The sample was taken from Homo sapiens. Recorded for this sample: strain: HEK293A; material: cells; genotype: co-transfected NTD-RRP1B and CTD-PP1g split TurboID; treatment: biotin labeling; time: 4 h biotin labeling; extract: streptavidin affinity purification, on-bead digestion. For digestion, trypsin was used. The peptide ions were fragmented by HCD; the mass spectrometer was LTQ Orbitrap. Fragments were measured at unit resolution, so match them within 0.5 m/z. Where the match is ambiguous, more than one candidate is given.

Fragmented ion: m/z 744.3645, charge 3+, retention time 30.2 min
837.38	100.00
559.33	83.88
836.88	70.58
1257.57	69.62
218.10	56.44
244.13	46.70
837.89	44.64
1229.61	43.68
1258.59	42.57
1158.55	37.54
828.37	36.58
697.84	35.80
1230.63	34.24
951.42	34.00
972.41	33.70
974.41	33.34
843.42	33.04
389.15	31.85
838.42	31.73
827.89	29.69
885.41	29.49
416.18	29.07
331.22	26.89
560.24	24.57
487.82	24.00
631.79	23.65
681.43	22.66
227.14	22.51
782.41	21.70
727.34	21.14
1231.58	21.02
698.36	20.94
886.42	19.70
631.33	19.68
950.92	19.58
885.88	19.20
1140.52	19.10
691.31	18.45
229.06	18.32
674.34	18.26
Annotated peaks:
y2: 218.10
y3: 331.22
y8++: 487.82
y5: 559.33
y5 isotope: 560.24
y6: 674.34
b13++: 697.84
b15-H2O++: 827.89
b15++: 836.88
y7: 837.38
b8: 843.42
b16++: 885.41
b17++: 951.42
b9: 972.41
y8: 974.41
b11-H2O: 1140.52
b11: 1158.55
b12: 1257.57
b12 isotope: 1258.59
First choice: ETGVRQGDEVSVHYDPMIAK (99%)
PTMs: none | Chemical formula: C95H151N27O33S | Matched intensity: 59% | Bonds covered: 10 of 19 | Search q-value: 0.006 | Species: Homo sapiens | Termini: one end was not made by the enzyme | Order not fixed by the main ion series: E1-D8, V10-S11, A19-K20